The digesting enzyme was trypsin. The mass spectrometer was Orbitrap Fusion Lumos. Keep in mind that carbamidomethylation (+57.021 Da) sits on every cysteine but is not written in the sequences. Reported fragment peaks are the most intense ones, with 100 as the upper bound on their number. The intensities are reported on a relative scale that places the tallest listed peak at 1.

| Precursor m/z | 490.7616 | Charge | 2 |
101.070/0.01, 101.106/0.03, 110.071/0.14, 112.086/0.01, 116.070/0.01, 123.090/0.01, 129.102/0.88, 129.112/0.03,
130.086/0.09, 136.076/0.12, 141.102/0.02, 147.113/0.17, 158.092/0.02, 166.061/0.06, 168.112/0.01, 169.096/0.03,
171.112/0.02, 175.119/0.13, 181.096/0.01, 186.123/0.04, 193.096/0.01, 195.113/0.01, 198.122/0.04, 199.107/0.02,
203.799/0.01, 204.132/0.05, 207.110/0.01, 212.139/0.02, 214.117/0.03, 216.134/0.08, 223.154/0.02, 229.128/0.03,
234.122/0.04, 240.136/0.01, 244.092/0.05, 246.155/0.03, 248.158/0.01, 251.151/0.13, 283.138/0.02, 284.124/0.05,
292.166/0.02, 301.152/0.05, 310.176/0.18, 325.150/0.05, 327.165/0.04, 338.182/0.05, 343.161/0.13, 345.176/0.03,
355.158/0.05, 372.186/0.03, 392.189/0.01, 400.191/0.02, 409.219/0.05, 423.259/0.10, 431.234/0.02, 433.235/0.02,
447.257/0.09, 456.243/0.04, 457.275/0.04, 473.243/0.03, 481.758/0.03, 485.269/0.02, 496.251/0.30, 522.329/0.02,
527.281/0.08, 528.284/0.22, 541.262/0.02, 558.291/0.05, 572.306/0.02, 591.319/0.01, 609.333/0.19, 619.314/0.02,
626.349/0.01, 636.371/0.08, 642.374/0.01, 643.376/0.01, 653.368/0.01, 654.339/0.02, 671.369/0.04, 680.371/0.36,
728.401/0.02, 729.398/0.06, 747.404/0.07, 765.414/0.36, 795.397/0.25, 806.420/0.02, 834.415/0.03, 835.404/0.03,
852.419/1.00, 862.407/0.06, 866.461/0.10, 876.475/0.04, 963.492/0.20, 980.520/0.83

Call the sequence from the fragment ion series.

The precursor is at m/z 490.7616, its charge is 2+, and its neutral mass is 979.509 Da.

Stepping through the y ions from the C-terminus, beginning from water plus a proton (19.018):
y1 175.119: +156.101 = R
y2 246.155: +71.036 = A
y3 409.219: +163.064 = Y
y4 496.251: +87.032 = S
y5 609.333: +113.082 = L/I
y6 680.371: +71.038 = A
y7 795.397: +115.026 = D
y8 852.419: +57.022 = G
Last y -> MH+ (whole peptide): 128.10 = K

Stepping through the b ions from the N-terminus, beginning from a proton (1.007):
b2 186.123: +185.116 = perhaps G + K (order unknown)
b3 301.152: +115.029 = D
b4 372.186: +71.034 = A
b5 485.269: +113.083 = L/I
b6 572.306: +87.037 = S
Delta mass, final b ion to full peptide (MH+ minus water): 390.20 = an open gap

The peptide in the match is KGDAISYAR, at 979.509 Da by calculation. The masses do not tell L from I, so that choice is not read from the ladders.

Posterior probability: 99%
Peaks accounted for:
101.106  a1
112.086  Imm-R-17
129.112  Imm-R
136.076  Imm-Y
158.092  y1-17
168.112  b2-18
169.096  b2-17
175.119  y1
186.123  b2
229.128  y2-17
244.092  int GDA
246.155  y2
283.138  b3-18
284.124  b3-17
301.152  b3
355.158  b4-17
372.186  b4
392.189  y3-17
409.219  y3
457.275  a5
481.758  p-18^2
485.269  b5
496.251  y4
572.306  b6
591.319  y5-18
609.333  y5
680.371  y6
795.397  y7
834.415  y8-18
852.419  y8
980.520  p